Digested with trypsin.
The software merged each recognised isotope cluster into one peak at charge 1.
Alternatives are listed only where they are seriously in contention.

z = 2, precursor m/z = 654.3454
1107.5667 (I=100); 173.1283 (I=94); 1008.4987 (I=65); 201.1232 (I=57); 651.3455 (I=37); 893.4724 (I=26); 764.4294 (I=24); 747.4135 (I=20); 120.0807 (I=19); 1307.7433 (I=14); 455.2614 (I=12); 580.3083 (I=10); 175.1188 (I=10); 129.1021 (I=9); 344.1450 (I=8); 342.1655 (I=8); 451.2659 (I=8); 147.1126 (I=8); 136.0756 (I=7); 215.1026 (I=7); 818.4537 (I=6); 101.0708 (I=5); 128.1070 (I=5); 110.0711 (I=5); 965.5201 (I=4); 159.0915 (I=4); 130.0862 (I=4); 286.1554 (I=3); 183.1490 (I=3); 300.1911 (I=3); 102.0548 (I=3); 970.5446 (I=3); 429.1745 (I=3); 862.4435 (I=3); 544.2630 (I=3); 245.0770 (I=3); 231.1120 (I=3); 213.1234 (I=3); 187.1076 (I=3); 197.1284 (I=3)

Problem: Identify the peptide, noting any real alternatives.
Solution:
* TVVDEIAEYIR	99%

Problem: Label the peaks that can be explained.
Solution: 1107.57 is y9; 173.13 is a2; 1008.50 is y8; 201.12 is b2; 651.35 is y5; 893.47 is y7; 764.43 is y6; 580.31 is y4; 175.12 is y1; 344.15 is internal-VDE; 451.27 is y3; 136.08 is Y immonium; 215.10 is internal-VD; 300.19 is b3; 102.05 is E immonium; 544.26 is b5; 245.08 is internal-DE; 187.11 is internal-VD-CO

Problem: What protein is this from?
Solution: DNA 3'-5' helicase (LOC104239632, A0A1U7Y054, Nicotiana sylvestris), residues 297 to 307; the same sequence is also encoded elsewhere (other genes: 1).

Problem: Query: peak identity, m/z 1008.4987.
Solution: The peak at m/z 1008.4987 comes from y8, that is, the last 8 residues (DEIAEYIR), charge 1+.